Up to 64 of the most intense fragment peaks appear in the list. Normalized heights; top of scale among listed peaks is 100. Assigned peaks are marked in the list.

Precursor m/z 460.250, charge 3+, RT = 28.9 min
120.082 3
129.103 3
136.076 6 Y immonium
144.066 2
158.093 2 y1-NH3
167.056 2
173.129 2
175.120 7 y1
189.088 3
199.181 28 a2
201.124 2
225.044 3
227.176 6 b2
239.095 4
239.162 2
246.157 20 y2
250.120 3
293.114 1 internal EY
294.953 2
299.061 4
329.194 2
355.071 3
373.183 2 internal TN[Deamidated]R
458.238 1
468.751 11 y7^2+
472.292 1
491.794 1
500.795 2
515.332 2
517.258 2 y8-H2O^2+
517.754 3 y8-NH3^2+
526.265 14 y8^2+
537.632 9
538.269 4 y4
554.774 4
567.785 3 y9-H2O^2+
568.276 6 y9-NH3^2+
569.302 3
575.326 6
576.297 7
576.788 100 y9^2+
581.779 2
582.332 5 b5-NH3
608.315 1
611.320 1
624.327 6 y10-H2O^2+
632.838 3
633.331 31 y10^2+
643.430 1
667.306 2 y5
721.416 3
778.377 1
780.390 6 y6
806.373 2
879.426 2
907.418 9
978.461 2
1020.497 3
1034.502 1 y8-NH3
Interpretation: IITN[Deamidated]RLEYEAR (firm, 99%)
Monoisotopic mass: 1377.7252 Da; Matched intensity: 71%; Protein match: Ethanolamine-phosphate cytidylyltransferase (PCYT2, Q99447); Residues: 349-359; Residues whose order the peaks leave open: Y8-E9

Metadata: Species sampled: Homo sapiens. Enzymatic digestion was performed using trypsin. Spectra were acquired by HCD fragmentation.